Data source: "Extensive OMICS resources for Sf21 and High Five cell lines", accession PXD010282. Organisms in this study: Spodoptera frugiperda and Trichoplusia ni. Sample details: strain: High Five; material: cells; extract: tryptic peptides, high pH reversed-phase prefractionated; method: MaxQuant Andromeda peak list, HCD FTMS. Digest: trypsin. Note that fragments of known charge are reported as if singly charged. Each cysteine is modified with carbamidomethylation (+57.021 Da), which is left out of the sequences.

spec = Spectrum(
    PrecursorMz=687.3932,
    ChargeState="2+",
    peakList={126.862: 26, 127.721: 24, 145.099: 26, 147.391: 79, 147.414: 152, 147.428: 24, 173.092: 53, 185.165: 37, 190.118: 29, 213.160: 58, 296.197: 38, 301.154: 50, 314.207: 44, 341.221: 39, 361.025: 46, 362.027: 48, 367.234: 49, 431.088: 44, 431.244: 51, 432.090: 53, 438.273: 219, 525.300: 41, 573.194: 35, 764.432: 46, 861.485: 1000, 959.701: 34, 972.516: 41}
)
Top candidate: LVTAQPPAASPPPK (confidence 99%)
PTMs: none | Calculated mass: 1372.7715 Da | Share of listed intensity explained: 75% | Bonds covered: 7 of 13 | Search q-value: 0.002 | Source protein: Ribosome-binding protein 1-like isoform X1 (LOC113504836, A0A7E5WSG9) | Position in protein: 287-300 | Taxon: Trichoplusia ni | Termini: one end was not made by the enzyme
Peak labels:
- y9, 861.49
- y4, 438.27
- b2, 213.16
- internal TA, 173.09
- y9++, 431.24
- internal TAQ, 301.15
- b4-H2O, 367.23
- y8, 764.43
- b3, 314.21
- y5, 525.30
- y10-NH3, 972.52
- y3, 341.22
- b3-H2O, 296.20
- a2, 185.17
- internal TA-CO, 145.10